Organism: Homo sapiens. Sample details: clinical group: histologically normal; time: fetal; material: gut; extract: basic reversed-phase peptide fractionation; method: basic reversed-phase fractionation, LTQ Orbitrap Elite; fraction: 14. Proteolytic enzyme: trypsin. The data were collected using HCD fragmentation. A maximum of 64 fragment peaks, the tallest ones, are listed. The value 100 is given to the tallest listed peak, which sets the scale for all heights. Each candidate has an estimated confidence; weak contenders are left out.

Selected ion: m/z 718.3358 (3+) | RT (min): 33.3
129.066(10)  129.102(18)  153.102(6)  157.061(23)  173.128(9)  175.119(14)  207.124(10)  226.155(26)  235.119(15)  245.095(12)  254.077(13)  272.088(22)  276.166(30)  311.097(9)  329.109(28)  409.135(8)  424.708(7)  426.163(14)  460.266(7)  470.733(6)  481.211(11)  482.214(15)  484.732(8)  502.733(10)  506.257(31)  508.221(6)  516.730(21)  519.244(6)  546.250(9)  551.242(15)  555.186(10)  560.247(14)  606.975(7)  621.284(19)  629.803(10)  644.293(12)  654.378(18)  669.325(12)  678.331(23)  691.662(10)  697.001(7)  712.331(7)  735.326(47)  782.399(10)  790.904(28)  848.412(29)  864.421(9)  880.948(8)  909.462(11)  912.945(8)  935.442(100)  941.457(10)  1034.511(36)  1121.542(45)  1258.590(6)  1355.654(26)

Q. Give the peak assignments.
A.
mz,ion
175.119,y1
207.124,internal-PH-CO
226.155,internal-PK
235.119,internal-PH
276.166,y2
424.708,y7++
460.266,internal-PKPH
506.257,y4
508.221,b9-NH3++
516.730,b9++
551.242,b10-H2O++
555.186,b5-H2O
560.247,b10++
621.284,y5
629.803,y11++
644.293,b12-H2O++
669.325,y12-H2O++
678.331,y12++
712.331,p-H2O+++
735.326,y6
790.904,y14++
848.412,y7
935.442,y8
1034.511,y9
1121.542,y10
1258.590,y11
1355.654,y12

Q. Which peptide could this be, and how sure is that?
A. (+43.01)-Q(+0.98)DGPMPKPHSVSLNDTETR
Reliability: confident

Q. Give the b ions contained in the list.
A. b9 and b10.

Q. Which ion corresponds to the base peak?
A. mz=935.442; ion=y8; description=the last 8 residues (SLNDTETR), charge 1+